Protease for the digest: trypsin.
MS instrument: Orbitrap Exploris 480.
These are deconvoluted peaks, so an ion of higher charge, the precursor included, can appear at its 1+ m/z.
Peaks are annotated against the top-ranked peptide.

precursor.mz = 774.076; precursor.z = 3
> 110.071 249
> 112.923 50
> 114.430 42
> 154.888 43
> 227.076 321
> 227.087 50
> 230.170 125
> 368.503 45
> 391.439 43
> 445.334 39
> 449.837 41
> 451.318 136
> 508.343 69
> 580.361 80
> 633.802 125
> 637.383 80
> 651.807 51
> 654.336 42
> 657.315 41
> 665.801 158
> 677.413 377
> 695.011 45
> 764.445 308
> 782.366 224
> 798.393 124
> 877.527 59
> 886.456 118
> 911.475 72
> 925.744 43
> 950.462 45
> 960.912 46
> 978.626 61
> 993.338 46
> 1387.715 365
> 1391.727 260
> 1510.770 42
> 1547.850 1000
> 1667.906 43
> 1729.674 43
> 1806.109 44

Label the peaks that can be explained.
| m/z | ion |
|---|---|
| 677.413 | y3 |
| 764.445 | y4 |
| 110.071 | imm H |
| 782.366 | b4 |
| 665.801 | b9²⁺ |
| 451.318 | y1 |
| 886.456 | b6-CH4SO |
| 580.361 | y2 |
| 877.527 | y5 |
| 950.462 | b6 |

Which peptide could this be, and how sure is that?
[TMTpro]-DNTM[Oxidation]PAHENLLSPEK[TMTpro], probability 99%

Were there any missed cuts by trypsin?
No, none.

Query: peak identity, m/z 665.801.
The m/z 665.801 peak is b9²⁺, meaning the first 9 residues (DNTMPAHEN), charge 2+.